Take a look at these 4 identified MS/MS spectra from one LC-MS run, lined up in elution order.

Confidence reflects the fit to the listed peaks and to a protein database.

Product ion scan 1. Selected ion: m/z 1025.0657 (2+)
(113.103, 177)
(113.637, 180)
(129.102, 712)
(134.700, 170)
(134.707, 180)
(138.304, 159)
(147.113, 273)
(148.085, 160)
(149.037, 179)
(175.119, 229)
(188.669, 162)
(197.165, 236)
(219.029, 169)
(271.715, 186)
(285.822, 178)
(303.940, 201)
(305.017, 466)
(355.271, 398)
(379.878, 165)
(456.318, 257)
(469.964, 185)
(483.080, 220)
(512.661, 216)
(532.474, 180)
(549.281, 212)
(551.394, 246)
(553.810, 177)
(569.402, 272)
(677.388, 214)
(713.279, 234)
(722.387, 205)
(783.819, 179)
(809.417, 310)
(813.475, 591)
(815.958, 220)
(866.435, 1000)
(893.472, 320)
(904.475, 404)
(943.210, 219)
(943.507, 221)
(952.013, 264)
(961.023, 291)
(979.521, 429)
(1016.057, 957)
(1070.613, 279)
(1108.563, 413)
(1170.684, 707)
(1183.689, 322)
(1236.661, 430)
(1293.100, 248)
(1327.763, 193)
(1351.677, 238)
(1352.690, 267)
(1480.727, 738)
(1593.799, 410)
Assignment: KLLTLEDKELGSGNFGTVK
Estimated confidence: 0.99
PTMs: none
Elemental formula: C91H153N23O30
Matched intensity: 61%
Backbone bonds with an ion: 13 of 18
Protein match: Tyrosine-protein kinase SYK (SYK, P43405)
Annotation: y1-H2O 129.102, y1 147.113, b3 355.271, b4 456.318, b5-H2O 551.394, b5 569.402, y7 722.387, y8 809.417, b7 813.475, y9 866.435, b17-H2O++ 893.472, y17++ 904.475, b18-NH3++ 943.507, b18++ 952.013, y18++ 961.023, y10 979.521, precursor-H2O++ 1016.057, b9 1070.613, y11 1108.563, b10 1183.689, y12 1236.661, y13 1351.677, y13 M+1 1352.690, y14 1480.727, y15 1593.799

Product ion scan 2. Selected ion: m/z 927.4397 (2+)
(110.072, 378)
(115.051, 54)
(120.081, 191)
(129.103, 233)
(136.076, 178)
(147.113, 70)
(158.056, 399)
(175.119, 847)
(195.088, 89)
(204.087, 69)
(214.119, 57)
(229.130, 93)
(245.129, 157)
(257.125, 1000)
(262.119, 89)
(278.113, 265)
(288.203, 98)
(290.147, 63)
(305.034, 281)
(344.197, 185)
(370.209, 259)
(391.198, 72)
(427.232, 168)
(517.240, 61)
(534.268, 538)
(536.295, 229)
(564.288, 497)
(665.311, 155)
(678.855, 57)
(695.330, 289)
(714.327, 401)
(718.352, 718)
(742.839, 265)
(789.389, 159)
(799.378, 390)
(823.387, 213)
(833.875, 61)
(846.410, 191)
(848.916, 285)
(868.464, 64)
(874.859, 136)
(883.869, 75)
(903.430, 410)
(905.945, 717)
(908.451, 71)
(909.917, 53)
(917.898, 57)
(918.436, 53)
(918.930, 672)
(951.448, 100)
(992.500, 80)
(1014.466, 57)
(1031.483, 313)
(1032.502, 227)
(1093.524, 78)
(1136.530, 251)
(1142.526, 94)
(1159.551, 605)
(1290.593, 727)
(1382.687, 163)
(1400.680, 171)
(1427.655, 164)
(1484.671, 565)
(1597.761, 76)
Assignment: (carb)-NVLGHMQQGGAPSPFDR
Estimated confidence: 0.99
PTMs: carbamylation on the N-terminus
Elemental formula: C78H120N26O25S
Matched intensity: 76%
Backbone bonds with an ion: 14 of 16
Protein match: ATP-dependent 6-phosphofructokinase, platelet type (PFKP, Q01813)
Annotation: imm. H 110.072, internal GG 115.051, imm. F 120.081, b1 158.056, y1 175.119, internal GH 195.088, a2 229.130, internal PF 245.129, b2 257.125, y2 290.147, b3 370.209, b4 427.232, y4-NH3 517.240, y4 534.268, a5 536.295, b5 564.288, b6 695.330, y13++ 714.327, y6 718.352, y14++ 742.839, y7 789.389, y15++ 799.378, b7 823.387, y8 846.410, y16++ 848.916, y9 903.430, precursor-H2O++ 918.436, precursor-NH3++ 918.930, b8 951.448, y10-NH3 1014.466, y10 1031.483, b11 1136.530, y11-NH3 1142.526, y11 1159.551, y12 1290.593, y13 1427.655, y14 1484.671, y15 1597.761

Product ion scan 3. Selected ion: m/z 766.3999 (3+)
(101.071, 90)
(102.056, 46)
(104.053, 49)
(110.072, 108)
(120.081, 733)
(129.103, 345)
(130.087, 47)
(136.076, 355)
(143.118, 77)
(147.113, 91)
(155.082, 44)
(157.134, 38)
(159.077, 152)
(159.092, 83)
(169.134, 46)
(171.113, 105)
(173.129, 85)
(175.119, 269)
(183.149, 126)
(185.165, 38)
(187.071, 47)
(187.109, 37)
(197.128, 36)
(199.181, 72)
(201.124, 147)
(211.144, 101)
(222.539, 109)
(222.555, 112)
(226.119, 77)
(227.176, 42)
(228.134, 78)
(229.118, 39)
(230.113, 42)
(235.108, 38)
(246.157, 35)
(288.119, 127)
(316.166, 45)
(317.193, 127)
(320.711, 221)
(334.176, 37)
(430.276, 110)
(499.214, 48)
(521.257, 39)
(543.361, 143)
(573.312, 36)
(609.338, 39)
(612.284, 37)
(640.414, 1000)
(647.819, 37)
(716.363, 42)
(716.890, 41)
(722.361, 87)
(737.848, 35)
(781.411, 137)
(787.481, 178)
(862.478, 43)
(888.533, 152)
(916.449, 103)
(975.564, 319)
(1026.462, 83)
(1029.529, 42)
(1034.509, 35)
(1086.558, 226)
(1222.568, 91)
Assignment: TGETQSLFKDDVSTFPLIAAR picked at isotope +1
Estimated confidence: 0.90
PTMs: none
Elemental formula: C102H162N26O34
Matched intensity: 60%
Backbone bonds with an ion: 13 of 20
Protein match: Transcription initiation factor TFIID subunit 8 (TAF8, Q7Z7C8)
Annotation: imm. Q 101.071, imm. E 102.056, imm. F 120.081, b2 159.077, internal SL-CO 173.129, y1 175.119, internal PL-CO 183.149, internal GE 187.071, internal VS 187.109, internal LI-CO 199.181, internal SL 201.124, internal PL 211.144, internal LI 227.176, internal TQ 230.113, y2 246.157, b3 288.119, y3 317.193, y6++ 320.711, y4 430.276, b5-H2O 499.214, y5 543.361, y6 640.414, y13++ 716.890, y7 787.481, y8 888.533, y9 975.564, b11 1222.568

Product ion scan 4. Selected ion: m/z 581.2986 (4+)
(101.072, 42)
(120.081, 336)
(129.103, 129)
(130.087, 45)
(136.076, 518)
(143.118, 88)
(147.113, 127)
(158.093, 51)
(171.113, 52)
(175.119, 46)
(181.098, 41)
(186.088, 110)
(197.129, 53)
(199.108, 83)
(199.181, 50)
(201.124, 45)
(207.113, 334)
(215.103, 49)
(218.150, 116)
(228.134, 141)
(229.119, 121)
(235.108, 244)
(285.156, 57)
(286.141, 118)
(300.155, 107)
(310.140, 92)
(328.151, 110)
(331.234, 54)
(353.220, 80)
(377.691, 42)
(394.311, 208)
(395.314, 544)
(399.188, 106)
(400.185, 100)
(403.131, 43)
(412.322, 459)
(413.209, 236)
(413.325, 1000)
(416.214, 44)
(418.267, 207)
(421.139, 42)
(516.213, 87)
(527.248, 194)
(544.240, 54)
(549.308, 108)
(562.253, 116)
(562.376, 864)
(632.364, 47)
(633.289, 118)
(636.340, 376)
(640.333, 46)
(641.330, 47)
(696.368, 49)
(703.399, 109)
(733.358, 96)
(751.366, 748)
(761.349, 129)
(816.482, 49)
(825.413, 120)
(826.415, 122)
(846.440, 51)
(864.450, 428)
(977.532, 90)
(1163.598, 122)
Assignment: YAPTEAQLNAVDALIDSMSLAK picked at isotope +1
Estimated confidence: 0.90
PTMs: none
Elemental formula: C101H165N25O35S
Matched intensity: 50%
Backbone bonds with an ion: 14 of 21
Protein match: X-ray repair cross-complementing protein 5 (XRCC5, P13010)
Annotation: imm. Q 101.072, y1-H2O 129.103, y1-NH3 130.087, imm. Y 136.076, y1 147.113, y2-NH3 201.124, a2 207.113, y2 218.150, b2 235.108, internal NAV 285.156, internal AVD 286.141, internal DAL 300.155, internal PTE-H2O 310.140, internal PTE 328.151, y3 331.234, internal APTE 399.188, internal NAVD 400.185, y4 418.267, internal DSMS 421.139, internal PTEAQ 527.248, b5-H2O 544.240, y5 549.308, b5 562.253, b6 633.289, y6 636.340, internal PTEAQL 640.333, internal PTEAQL M+1 641.330, y7-H2O 733.358, y7 751.366, b7 761.349, y8-H2O 846.440, y8 864.450, y9 977.532, y11 1163.598

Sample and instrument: The material is from Homo sapiens. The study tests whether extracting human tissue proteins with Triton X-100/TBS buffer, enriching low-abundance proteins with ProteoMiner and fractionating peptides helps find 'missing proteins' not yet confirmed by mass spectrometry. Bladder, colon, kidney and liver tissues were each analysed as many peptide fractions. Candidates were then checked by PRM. Experimental condition: material: kidney tissue; method: LC-MS/MS, Q Exactive HF. Proteolysis was carried out with trypsin. The technique used to fragment the peptides was HCD.